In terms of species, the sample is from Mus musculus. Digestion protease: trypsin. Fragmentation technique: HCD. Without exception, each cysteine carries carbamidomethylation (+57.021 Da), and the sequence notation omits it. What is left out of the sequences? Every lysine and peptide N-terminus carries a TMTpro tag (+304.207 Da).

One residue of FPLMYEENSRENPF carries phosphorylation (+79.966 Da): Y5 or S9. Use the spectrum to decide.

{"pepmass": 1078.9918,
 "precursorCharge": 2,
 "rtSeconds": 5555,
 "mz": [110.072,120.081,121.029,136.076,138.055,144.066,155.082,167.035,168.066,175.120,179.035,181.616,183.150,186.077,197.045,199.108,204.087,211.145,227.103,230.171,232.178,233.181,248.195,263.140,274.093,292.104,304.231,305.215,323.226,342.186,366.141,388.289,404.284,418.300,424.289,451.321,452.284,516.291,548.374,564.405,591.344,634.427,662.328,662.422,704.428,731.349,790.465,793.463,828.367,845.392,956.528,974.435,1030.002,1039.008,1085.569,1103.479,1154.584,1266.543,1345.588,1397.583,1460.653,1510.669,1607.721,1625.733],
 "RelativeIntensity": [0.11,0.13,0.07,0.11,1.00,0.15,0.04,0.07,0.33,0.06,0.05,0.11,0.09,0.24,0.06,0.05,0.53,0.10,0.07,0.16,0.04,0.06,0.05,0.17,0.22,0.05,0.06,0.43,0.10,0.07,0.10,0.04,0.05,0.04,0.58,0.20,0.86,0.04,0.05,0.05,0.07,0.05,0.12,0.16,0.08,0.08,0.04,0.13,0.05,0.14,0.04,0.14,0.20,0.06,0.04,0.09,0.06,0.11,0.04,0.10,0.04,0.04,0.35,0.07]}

b5 at 956.528 and b6 at 1085.569 will fit S9 but will not fit Y5. The modification is on S9: FPLMYEENS(ph)RENPF.

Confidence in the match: firm, 98%
Peak labels: 452.284 b1, 424.289 a1, 305.215 tag ion, 1607.721 y13-98, 1030.002 p-98^2, 263.140 y2, 662.422 b3, 974.435 y8-98, 845.392 y7-98, 120.081 imm(F), 793.463 b4, 662.328 y5, 1266.543 y10-98, 136.076 imm(Y), 1397.583 y11-98, 211.145 int(PL), 1103.479 y9-98, 183.150 int(PL-28), 731.349 y6-98, 342.186 int(PLM), 634.427 a3, 1085.569 b6, 1510.669 y12-98, 956.528 b5